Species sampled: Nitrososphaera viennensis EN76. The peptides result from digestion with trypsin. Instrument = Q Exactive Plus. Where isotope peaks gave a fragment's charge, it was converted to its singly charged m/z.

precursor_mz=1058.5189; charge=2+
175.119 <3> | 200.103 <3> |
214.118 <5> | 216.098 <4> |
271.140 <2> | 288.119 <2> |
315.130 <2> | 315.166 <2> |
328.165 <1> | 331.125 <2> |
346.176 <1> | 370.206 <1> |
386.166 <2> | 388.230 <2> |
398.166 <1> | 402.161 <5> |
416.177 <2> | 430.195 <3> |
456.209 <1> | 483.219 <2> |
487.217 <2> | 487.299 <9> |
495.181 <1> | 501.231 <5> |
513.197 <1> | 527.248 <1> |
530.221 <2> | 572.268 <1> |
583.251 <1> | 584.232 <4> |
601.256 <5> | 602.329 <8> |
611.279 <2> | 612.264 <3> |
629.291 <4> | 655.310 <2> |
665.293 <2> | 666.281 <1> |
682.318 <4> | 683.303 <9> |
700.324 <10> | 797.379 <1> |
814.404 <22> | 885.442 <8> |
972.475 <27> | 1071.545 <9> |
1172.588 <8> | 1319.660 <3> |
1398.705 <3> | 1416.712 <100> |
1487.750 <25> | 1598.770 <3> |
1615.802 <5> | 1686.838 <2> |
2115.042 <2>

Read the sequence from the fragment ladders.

The neutral mass calculated from the precursor m/z 1058.5189 and charge 2+ is 2115.023 Da.

y ions in order from the C-terminus, measured from water plus a proton (19.018):
y1 175.119: +156.101 = R
y3 388.230: +213.111 = maybe G + R, or N + V; order not shown
y4 487.299: +99.069 = V
y5 602.329: +115.030 = D
y7 814.404: +212.075 = maybe D + P; order not shown
y8 885.442: +71.038 = A
y9 972.475: +87.033 = S
y10 1071.545: +99.070 = V
y11 1172.588: +101.043 = T
y12 1319.660: +147.072 = F
y13 1416.712: +97.052 = P
y14 1487.750: +71.038 = A
y15 1615.802: +128.052 = Q
y16 1686.838: +71.036 = A
End of the y ladder to MH+: 429.19 = unidentified residues

b-ion ladder, read starting at the N-terminus, from a single proton (1.007):
b2 214.118: +213.111 = maybe G + R, or N + V; order not shown
b3 315.166: +101.048 = T
b4 430.195: +115.029 = D
b5 501.231: +71.036 = A
b6 629.291: +128.060 = Q
b7 700.324: +71.033 = A
b8 797.379: +97.055 = P

Reading, N- to C-terminus: <213.111>TDAQAPFTVSA<212.075>DV<213.111>R (unresolved stretches are given as masses).

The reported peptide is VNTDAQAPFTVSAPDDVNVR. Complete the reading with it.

213.111: VN, 213.111 by calculation
212.075: PD, 212.080 by calculation
213.111: NV, 213.111 by calculation
The peptide's calculated mass is 2115.023 Da.

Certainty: almost certain
What each peak is:
y1 175.119
int(AQ) 200.103
b2 214.118
int(NT) 216.098
int(AQA) 271.140
int(TDA) 288.119
int(DAQ) 315.130
b3 315.166
int(PFT-H2O) 328.165
int(NTD) 331.125
int(PFT) 346.176
int(DAQA) 386.166
y3 388.230
int(NTDA) 402.161
int(TDAQ) 416.177
b4 430.195
b5-H2O 483.219
y4 487.299
b5 501.231
y5 602.329
b6-H2O 611.279
b6-NH3 612.264
b6 629.291
b7-H2O 682.318
b7-NH3 683.303
b7 700.324
b8 797.379
y7 814.404
y8 885.442
y9 972.475
y10 1071.545
y11 1172.588
y12 1319.660
y13-H2O 1398.705
y13 1416.712
y14 1487.750
y15-NH3 1598.770
y15 1615.802
y16 1686.838